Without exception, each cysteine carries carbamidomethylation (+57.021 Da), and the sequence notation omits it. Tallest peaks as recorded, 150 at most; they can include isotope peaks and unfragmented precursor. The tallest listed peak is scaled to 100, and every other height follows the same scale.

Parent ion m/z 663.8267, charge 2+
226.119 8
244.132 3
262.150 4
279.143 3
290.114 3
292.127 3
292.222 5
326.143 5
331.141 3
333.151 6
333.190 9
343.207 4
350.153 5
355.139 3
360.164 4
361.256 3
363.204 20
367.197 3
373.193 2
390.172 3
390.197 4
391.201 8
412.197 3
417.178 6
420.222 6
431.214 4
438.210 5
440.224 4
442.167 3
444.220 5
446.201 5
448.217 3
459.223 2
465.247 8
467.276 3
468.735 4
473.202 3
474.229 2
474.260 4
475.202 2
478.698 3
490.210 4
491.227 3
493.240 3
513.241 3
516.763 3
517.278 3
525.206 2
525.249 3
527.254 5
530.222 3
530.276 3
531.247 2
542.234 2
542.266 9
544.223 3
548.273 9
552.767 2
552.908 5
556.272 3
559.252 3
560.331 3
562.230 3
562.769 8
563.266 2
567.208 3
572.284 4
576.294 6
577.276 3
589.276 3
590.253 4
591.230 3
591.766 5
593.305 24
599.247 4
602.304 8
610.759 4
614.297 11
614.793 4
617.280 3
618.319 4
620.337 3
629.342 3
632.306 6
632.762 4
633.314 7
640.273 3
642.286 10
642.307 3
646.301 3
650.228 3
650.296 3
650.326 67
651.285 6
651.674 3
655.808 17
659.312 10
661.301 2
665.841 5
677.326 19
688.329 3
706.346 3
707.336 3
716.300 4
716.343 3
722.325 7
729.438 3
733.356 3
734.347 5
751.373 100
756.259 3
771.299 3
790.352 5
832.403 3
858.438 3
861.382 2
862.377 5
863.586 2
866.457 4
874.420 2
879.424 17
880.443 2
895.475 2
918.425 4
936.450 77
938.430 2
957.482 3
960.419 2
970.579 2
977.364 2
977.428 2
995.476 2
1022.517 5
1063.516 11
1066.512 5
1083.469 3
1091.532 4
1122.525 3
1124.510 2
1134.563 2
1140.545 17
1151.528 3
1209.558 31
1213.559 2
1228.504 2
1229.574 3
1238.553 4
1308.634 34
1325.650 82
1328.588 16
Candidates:
1. VSGFGQTGPYASR [99%]
Modified residues: none | Elemental formula: C58H87N17O19 | Calculated monoisotopic mass: 1325.6364 Da | Mass error: +1.8 ppm | Matched intensity: 47% | Backbone bonds with an ion: 10 of 12 | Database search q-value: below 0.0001 | Protein's organism: Caulobacter vibrioides | Measured neutral mass: 1325.639 Da | Stretches of unproven order: P9-Y10, S12-R13
Fragment annotation: 226.119 b3-H2O | 244.132 b3 | 262.150 y2 | 292.127 SGF internal | 333.190 y3 | 363.204 a4 | 373.193 b4-H2O | 391.201 b4 | 420.222 a5 | 431.214 y8-H2O++ | 440.224 y8++ | 448.217 b5 | 468.735 y9++ | 542.266 y10++ | 559.252 b6-NH3 | 593.305 y5 | 614.297 y12++ | 632.306 y6-H2O | 650.326 y6 | 659.312 b7-H2O | 677.326 b7 | 716.343 b8-H2O | 733.356 y7-H2O | 734.347 b8 | 751.373 y7 | 879.424 y8 | 918.425 y9-H2O | 936.450 y9 | 977.428 b10-NH3 | 1066.512 y10-NH3 | 1122.525 y11-H2O | 1140.545 y11 | 1209.558 y12-H2O

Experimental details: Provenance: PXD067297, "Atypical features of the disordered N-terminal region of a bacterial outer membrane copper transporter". The sample comes from Caulobacter vibrioides NA1000. Enzymatic digestion was performed using trypsin. Instrument of acquisition: timsTOF Pro.